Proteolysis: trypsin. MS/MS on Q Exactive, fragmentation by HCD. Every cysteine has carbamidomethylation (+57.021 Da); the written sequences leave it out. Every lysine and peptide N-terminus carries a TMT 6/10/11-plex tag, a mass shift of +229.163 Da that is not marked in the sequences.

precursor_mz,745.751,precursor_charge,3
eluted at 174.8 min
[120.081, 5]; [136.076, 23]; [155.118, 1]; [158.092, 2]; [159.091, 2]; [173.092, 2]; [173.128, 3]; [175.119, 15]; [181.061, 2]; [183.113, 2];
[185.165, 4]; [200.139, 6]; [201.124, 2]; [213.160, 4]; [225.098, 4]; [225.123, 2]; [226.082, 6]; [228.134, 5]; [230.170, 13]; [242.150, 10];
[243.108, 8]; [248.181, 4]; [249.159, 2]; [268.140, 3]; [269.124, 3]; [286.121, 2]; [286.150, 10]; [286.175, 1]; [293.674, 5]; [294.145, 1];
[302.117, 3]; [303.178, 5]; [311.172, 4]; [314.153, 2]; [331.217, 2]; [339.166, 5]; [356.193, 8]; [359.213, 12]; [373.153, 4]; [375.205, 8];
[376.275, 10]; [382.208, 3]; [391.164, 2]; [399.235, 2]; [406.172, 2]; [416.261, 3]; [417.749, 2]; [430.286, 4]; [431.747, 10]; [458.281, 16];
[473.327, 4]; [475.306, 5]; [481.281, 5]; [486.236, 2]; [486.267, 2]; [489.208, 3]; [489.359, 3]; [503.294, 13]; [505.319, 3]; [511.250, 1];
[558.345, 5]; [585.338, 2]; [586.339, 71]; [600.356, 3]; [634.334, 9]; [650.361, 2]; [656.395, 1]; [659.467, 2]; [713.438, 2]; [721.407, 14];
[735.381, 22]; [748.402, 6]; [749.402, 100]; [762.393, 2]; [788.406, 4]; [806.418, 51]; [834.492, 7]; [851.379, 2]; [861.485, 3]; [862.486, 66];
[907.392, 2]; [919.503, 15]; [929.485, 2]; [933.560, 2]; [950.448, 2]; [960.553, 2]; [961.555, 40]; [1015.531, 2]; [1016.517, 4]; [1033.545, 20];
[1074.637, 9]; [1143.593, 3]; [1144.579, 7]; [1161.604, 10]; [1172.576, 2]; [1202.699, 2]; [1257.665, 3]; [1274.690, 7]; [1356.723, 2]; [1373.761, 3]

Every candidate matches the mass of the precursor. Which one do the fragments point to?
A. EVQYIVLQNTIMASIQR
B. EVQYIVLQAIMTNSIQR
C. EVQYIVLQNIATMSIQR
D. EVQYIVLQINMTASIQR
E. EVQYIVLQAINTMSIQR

The answer is C, EVQYIVLQNIATMSIQR. Count of matched b and y ions: 17 for A, 16 for B, 20 for C, 17 for D and 18 for E.

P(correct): 99%
Fragment ions: 136.076 = imm Y; 158.092 = y1-NH3+; 173.092 = int AT; 173.128 = int SI-CO; 175.119 = y1+; 183.113 = int SI-H2O; 185.165 = int IV-CO; 200.139 = int VQ-CO; 201.124 = int SI; 213.160 = int IV; 228.134 = int VQ; 230.170 = intact tag; 242.150 = int LQ; 243.108 = int QN; 286.150 = y2-NH3+; 286.175 = int IAT; 303.178 = y2+; 331.217 = a1+; 356.193 = int LQN; 359.213 = b1+; 391.164 = int ATMS; 399.235 = y3-NH3+; 416.261 = y3+; 430.286 = a2+; 458.281 = b2+; 486.267 = y4-NH3+; 503.294 = y4+; 558.345 = a3+; 586.339 = b3+; 634.334 = y5+; 721.407 = a4+; 735.381 = y6+; 749.402 = b4+; 788.406 = y7-H2O+; 806.418 = y7+; 834.492 = a5+; 862.486 = b5+; 919.503 = y8+; 933.560 = a6+; 961.555 = b6+; 1015.531 = y9-H2O+; 1016.517 = y9-NH3+; 1033.545 = y9+; 1074.637 = b7+; 1143.593 = y10-H2O+; 1144.579 = y10-NH3+; 1161.604 = y10+; 1202.699 = b8+; 1257.665 = y11-NH3+; 1274.690 = y11+; 1356.723 = y12-NH3+; 1373.761 = y12+